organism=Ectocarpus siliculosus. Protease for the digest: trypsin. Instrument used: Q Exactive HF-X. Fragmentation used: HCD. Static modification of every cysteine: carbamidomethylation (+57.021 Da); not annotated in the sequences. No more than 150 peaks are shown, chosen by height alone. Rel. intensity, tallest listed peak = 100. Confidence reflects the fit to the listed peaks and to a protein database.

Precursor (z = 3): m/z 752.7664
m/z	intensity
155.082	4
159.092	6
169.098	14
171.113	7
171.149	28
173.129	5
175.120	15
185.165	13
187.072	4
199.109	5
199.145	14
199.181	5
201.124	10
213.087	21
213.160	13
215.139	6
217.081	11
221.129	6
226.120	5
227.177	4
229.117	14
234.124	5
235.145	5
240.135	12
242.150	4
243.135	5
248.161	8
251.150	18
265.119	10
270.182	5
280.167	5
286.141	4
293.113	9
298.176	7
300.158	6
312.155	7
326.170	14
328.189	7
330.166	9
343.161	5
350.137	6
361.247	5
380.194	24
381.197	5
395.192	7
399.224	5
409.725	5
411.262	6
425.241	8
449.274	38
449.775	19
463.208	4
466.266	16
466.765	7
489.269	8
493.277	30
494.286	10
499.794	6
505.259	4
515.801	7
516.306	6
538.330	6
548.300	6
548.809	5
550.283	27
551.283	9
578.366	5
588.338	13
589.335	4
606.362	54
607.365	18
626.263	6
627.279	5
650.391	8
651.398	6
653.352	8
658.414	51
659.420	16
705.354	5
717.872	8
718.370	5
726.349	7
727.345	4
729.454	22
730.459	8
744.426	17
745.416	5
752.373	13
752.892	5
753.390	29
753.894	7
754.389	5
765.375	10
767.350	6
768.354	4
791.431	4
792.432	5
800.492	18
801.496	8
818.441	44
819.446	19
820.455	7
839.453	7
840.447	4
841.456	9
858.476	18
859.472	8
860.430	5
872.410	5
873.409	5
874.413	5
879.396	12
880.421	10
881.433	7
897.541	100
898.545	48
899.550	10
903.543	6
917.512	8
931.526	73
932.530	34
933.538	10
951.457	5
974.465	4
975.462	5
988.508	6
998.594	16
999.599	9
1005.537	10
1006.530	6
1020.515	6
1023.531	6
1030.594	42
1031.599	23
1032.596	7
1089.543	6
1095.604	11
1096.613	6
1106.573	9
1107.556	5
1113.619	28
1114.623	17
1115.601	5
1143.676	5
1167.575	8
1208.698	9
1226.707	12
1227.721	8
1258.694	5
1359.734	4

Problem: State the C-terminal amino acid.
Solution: That is lysine (K).

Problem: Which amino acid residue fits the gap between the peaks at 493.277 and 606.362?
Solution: The distance between the peaks is 113.085, which fits the residue mass of leucine or isoleucine (L/I), 113.084.

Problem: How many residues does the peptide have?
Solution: A total of 21 residues.

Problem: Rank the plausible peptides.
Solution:
- LHEILPDLVLDTPAAPSLLTK - 99%

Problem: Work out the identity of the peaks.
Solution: y2 = 248.161 | y3 = 361.247 | y6 = 658.414 | y7 = 729.454 | y8 = 800.492 | y9 = 897.541 | y9++ = 449.274 | y10 = 998.594 | y10++ = 499.794 | y11 = 1113.619 | y12 = 1226.707 | b2 = 251.150 | b3 = 380.194 | b4 = 493.277 | b5 = 606.362 | b7 = 818.441 | b7++ = 409.725 | b8 = 931.526 | b8++ = 466.266 | b9 = 1030.594 | b9++ = 515.801 | b10 = 1143.676 | b11 = 1258.694 | y11-H2O = 1095.604 | y11-H2O++ = 548.300 | y12-H2O = 1208.698 | a5 = 578.366 | int. PA = 169.098 | int. TP-CO = 171.113 | int. SL-CO = 173.129 | int. TP = 199.109 | int. IL-CO = 199.181 | int. SL = 201.124 | int. PD = 213.087 | int. LT = 215.139 | int. DT = 217.081 | int. IL = 227.177 | int. DL = 229.117 | int. PAA = 240.135 | int. EI = 243.135 | int. PSL-H2O = 280.167 | int. PSL = 298.176 | int. LDT-H2O = 312.155 | int. LPD = 326.170 | int. DLV = 328.189 | int. LDT = 330.166 | int. PSLL = 411.262 | int. PDLV = 425.241 | int. PDLVLD = 653.352 | b3 iso1 = 381.197 | y9++ iso1 = 449.775 | b8++ iso1 = 466.765 | b9++ iso1 = 516.306 | b5 iso1 = 607.365 | y6 iso1 = 659.420 | y7 iso1 = 730.459 | y8 iso1 = 801.496 | b7 iso1 = 819.446 | b7 iso2 = 820.455 | y9 iso1 = 898.545 | y9 iso2 = 899.550 | b8 iso1 = 932.530 | b8 iso2 = 933.538 | y10 iso1 = 999.599 | b9 iso1 = 1031.599 | b9 iso2 = 1032.596 | y11-H2O iso1 = 1096.613 | y11 iso1 = 1114.623
Probably mixed in: VLGELTVEPDVTFNGVVDQVK [z=3] - b2 = 213.160 | b3 = 270.182 | b4 = 399.224 | y4 = 489.269 | y5 = 588.338 | y7 = 744.426 | y9 = 1005.537